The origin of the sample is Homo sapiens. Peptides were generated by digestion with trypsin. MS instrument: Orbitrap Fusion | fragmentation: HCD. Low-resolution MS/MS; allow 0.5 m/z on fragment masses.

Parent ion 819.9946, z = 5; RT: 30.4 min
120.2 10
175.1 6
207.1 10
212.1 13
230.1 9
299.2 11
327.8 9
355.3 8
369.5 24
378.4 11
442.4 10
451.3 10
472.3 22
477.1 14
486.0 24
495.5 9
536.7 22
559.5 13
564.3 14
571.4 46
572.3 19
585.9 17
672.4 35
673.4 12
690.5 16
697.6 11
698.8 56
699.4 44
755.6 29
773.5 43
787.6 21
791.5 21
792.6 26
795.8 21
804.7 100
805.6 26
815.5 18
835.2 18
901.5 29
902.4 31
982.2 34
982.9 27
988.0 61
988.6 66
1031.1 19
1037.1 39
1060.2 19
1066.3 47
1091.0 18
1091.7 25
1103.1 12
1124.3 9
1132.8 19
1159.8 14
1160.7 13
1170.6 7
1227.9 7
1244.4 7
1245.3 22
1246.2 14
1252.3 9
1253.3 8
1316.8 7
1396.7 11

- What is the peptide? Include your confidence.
  RPFAVTTQSFGSNAEGQHSGFGPQPNPEKVQNHSGSSAR
Match confidence: 0.99

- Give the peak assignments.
  804.7 y15²⁺; 988.6 b9; 988.0 y29³⁺; 698.8 y20³⁺ or y13²⁺; 1066.3 y31³⁺; 571.4 b5; 773.5 b7 or y22³⁺; 1037.1 y30³⁺; 672.4 b6; 901.5 b8; 472.3 b4; 1245.3 b24²⁺; 1132.8 b22²⁺ or b32³⁺; 572.3 b5+i; 835.2 y24³⁺; 815.5 y8; 1091.0 y21²⁺; 585.9 y11²⁺; 1159.8 y22²⁺; 564.3 y6; 673.4 b6+i; 697.6 b13²⁺; 1396.7 y13; 120.2 immonium F; 451.3 b8²⁺; 1252.3 y24²⁺; 1170.6 y11; 1316.8 y25²⁺; 175.1 y1

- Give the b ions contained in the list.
  b4, b5, b6, b8, b9, b13 and b24.

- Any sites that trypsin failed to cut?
  1 in total, after K29.

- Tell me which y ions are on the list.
  y1, y6, y8, y11, y13, y15, y21, y22, y24, y25, y29, y30 and y31.